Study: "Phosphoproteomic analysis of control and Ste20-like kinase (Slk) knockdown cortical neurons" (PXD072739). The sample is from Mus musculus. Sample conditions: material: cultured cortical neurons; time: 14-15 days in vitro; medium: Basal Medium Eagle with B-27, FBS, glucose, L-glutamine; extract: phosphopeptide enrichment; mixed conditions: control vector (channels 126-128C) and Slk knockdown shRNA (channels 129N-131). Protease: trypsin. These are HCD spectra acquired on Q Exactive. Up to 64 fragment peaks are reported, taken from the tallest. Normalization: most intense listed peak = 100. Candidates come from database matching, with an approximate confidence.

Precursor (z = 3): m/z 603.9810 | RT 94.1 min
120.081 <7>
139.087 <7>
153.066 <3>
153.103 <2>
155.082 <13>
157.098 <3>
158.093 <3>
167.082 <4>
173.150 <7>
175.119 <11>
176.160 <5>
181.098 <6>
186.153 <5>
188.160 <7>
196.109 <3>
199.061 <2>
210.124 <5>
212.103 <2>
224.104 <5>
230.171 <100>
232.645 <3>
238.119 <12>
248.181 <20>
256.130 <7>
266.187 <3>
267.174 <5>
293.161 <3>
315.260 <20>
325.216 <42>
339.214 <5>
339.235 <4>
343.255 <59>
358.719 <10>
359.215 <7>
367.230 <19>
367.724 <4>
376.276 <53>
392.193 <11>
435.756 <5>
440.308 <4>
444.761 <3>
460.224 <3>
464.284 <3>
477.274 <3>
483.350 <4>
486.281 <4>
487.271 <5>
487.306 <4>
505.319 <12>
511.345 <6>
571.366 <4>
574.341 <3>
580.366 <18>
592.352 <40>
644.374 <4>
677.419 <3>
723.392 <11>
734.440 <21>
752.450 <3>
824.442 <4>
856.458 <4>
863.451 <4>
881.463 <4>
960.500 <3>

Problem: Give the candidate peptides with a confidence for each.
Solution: (tmt)-LPAS(ph)PGPGTMSEK(tmt)
Confidence: 0.99

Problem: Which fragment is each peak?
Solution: [(376.28, "y1"), (505.32, "y2"), (592.35, "y3"), (723.39, "y4"), (824.44, "y5"), (881.46, "y6"), (343.26, "b1"), (440.31, "b2"), (511.35, "b3"), (487.31, "y2-H2O"), (574.34, "y3-H2O"), (863.45, "y6-H2O"), (960.50, "y7-H2O"), (580.37, "b4-H3PO4"), (677.42, "b5-H3PO4"), (734.44, "b6-H3PO4"), (315.26, "a1"), (483.35, "a3"), (155.08, "int PG"), (212.10, "int GPG"), (238.12, "int PGT-H2O"), (256.13, "int PGT"), (230.17, "intact tag")]

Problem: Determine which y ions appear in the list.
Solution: y1, y2, y3, y4, y5 and y6.

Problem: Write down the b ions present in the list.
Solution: b1, b2 and b3.

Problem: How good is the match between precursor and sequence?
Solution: Compared with the calculated m/z (603.9789), the error amounts to +3.4 ppm.

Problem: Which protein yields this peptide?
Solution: Ptms protein (Ptms, Q66JR8), residues 101 to 113.